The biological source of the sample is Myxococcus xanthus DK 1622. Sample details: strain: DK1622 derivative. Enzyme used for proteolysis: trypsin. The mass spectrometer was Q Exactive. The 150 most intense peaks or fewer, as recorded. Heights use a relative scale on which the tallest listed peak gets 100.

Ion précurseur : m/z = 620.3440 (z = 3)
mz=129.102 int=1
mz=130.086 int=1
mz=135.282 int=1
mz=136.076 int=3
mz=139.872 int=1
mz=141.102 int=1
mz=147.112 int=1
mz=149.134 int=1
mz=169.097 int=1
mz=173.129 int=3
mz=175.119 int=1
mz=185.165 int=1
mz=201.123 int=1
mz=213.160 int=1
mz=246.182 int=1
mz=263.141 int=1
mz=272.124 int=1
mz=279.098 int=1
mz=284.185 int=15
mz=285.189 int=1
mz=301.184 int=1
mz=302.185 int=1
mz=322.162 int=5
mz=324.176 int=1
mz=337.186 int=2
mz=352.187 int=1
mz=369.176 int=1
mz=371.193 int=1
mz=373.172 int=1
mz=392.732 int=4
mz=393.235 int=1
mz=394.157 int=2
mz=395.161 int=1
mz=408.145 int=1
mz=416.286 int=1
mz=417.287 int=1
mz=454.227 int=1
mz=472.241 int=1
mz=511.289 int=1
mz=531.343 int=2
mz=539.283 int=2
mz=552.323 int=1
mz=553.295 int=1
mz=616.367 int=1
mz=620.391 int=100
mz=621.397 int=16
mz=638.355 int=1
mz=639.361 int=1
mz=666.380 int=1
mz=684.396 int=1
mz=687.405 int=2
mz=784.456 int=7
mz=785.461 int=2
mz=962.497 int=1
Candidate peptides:
#1 SLGDVVLYDIPAAEGLVK (0.99)
Modifications: none | Molecular formula: C85H139N19O27 | Bond coverage: 10 of 17 | Protein match: Malate dehydrogenase (mdh, Q6ZZC6) | Order not shown by the fragments: S1-L2, G3-D4, V6-L7, Y8-I10, A13-E14, G15-L16
Peak assignments: 147.112 y1 | 246.182 y2 | 416.286 y4 | 616.367 y6 | 687.405 y7 | 784.456 y8 | 392.732 y8++ | 201.123 b2 | 373.172 b4 | 472.241 b5 | 684.396 b7 | 129.102 y1-H2O | 130.086 y1-NH3 | 454.227 b5-H2O | 553.295 b6-H2O | 666.380 b7-H2O | 173.129 a2 | 141.102 internal-PA-CO | 169.097 internal-PA | 185.165 internal-VL-CO | 213.160 internal-VL | 272.124 internal-GDV | 279.098 internal-YD | 369.176 internal-PAAE | 371.193 internal-GDVV | 539.283 internal-PAAEGL | 136.076 immonium Y | 393.235 y8++ isotope | 785.461 y8 isotope